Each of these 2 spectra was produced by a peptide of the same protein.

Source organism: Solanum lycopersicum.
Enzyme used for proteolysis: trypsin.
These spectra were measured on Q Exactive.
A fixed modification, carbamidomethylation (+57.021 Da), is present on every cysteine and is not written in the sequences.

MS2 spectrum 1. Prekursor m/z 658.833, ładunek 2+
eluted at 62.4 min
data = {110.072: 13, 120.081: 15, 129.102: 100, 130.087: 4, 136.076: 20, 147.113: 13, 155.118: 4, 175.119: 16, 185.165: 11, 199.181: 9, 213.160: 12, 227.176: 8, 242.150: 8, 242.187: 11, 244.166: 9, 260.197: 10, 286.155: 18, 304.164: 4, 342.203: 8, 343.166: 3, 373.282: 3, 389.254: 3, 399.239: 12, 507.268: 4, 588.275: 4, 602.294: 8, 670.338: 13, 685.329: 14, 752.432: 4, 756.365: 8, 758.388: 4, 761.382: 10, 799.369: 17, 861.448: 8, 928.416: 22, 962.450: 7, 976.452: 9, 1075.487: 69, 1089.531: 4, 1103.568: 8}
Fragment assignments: 120.081 (Imm-F), 136.076 (Imm-Y), 175.119 (y(1)), 242.187 (b(2)), 389.254 (b(3)), 507.268 (y(4)), 602.294 (y(9)^2+), 670.338 (y(5)), 799.369 (y(6)), 928.416 (y(7)), 1075.487 (y(8))
Top candidate: LKFEEYFANR, probability 99%

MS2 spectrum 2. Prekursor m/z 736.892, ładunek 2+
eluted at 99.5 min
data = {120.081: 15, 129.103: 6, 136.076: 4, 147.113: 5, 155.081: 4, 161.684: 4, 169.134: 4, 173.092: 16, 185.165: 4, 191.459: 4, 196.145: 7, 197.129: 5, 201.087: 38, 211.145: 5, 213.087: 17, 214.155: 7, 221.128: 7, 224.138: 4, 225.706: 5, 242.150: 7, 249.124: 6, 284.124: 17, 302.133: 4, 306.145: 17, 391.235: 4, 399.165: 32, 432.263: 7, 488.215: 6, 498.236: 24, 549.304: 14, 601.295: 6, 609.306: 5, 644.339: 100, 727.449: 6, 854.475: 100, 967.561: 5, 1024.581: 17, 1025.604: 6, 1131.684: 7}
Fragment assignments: 120.081 (Imm-F), 129.103 (y(1)-18), 147.113 (y(1)), 173.092 (a(2)), 201.087 (b(2)), 211.145 (internal IP), 213.087 (internal PD), 221.128 (internal TF-28), 249.124 (internal TF), 284.124 (b(3)-18), 302.133 (b(3)), 306.145 (internal TFG), 399.165 (internal PDW), 432.263 (y(3)), 488.215 (b(5)-18), 498.236 (internal PDWV), 601.295 (b(6)-18), 609.306 (internal PIPDW), 644.339 (y(5)), 854.475 (y(7)), 967.561 (y(8)), 1024.581 (y(9))
Top candidate: AETFGIPIPDWVK, probability 99%

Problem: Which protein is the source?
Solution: E1 ubiquitin-activating enzyme (LOC101245462, A0A3Q7GMH0).

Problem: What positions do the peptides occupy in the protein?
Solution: LKFEEYFANR (747-756), AETFGIPIPDWVK (808-820).

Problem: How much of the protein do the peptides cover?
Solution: The peptides include 23 of the 1091 residues of the protein (2%).